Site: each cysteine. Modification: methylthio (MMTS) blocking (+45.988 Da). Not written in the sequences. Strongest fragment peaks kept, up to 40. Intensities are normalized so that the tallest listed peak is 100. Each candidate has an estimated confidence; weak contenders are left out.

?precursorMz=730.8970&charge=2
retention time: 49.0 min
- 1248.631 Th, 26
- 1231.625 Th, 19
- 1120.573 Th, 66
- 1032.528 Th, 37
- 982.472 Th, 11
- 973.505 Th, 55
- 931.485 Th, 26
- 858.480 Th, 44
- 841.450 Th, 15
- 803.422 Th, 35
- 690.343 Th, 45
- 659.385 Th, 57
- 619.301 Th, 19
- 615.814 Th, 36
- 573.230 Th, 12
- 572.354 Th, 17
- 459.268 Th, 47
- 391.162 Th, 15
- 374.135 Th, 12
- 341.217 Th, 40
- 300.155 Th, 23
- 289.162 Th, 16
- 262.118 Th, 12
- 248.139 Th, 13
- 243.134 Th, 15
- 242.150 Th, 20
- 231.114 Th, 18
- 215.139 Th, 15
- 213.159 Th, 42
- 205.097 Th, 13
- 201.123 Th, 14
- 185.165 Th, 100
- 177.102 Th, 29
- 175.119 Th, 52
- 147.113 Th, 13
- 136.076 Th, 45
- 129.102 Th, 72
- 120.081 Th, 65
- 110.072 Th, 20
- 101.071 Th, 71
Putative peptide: VIQFDQASLGLNR
Reliability: very strong
Mods: none | Calculated monoisotopic mass: 1459.7783 Da | Error: +0.8 ppm | Share of listed intensity explained: 61% | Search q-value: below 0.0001 | Source protein: Neprilysin-2-like (LOC103520151, A0A3Q0JFC5) | Protein's organism: Diaphorina citri
Ion assignments: imm Q (101.071) | imm F (120.081) | y1 (175.119) | a2 (185.165) | internal SL (201.123) | b2 (213.159) | internal IQ (242.150) | y2 (289.162) | b3 (341.217) | internal QFD (391.162) | y4 (459.268) | y5 (572.354) | y11-H2O++ (615.814) | y6 (659.385) | y8-NH3 (841.450) | y8 (858.480) | y9 (973.505) | y10 (1120.573) | y11 (1248.631)

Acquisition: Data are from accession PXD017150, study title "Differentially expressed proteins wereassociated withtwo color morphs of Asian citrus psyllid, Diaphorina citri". This one is from Diaphorina citri. Whole psyllids cryoground, TCA/acetone precipitation, urea/TEAB resuspension, DTT reduction, MMTS alkylation, trypsin digestion, MCX SPE cleanup; LC-MS/MS on a Q Exactive. Protease for the digest: trypsin. The instrument used was Q Exactive.